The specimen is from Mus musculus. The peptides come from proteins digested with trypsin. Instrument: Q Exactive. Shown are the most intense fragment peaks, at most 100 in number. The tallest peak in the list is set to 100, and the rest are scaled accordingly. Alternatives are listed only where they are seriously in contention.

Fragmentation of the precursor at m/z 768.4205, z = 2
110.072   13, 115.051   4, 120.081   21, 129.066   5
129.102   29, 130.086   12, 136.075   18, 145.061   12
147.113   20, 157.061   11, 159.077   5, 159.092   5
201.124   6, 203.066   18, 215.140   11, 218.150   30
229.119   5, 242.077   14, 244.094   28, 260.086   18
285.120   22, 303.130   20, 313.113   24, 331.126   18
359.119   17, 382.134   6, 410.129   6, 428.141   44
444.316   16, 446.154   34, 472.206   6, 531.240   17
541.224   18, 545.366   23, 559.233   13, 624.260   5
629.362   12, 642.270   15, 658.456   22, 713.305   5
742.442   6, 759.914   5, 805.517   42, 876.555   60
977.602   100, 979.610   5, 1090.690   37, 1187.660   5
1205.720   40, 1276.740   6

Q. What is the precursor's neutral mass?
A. 1534.826 Da, found by subtracting 1.00728 from the m/z and multiplying the difference by 2.

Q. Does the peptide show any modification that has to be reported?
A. Yes, this peptide carries deamidation on N2.

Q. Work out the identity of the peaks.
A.
  147.113 y1 +K
  218.150 y2 +A
  444.316 y4 +LL
  545.366 y5 +T
  658.456 y6 +L
  805.517 y7 +F
  876.555 y8 +A
  977.602 y9 +T
  1090.690 y10 +L
  1205.720 y11 +D
  1276.740 y12 +A
  203.066 b2 +SN[Deamidated]
  260.086 b3 +G
  331.126 b4 +A
  446.154 b5 +D
  559.233 b6 +L
  129.102 y1-H2O
  130.086 y1-NH3
  201.124 y2-NH3
  242.077 b3-H2O
  313.113 b4-H2O
  428.141 b5-H2O
  541.224 b6-H2O
  642.270 b7-H2O
  713.305 b8-H2O
  303.130 a4
  531.240 a6
  759.914 precursor-NH3²⁺
  129.066 int. GA
  215.140 int. LT
  229.119 int. DL
  244.094 int. N[Deamidated]GA
  359.119 int. N[Deamidated]GAD
  120.081 F immonium

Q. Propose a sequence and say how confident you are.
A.
* SN[Deamidated]GADLTAFLTLLAK	98%

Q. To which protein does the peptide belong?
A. Spectrin alpha chain, erythrocytic 1 (Spta1, P08032), residues 1951 to 1965.

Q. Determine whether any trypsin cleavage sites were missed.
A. None.

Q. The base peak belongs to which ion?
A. m/z: 977.602 | Ion: y9 | Description: the last 9 residues (TAFLTLLAK), charge 1+

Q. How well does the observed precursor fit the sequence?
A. Compared with the calculated m/z (768.4194), the error amounts to +1.4 ppm.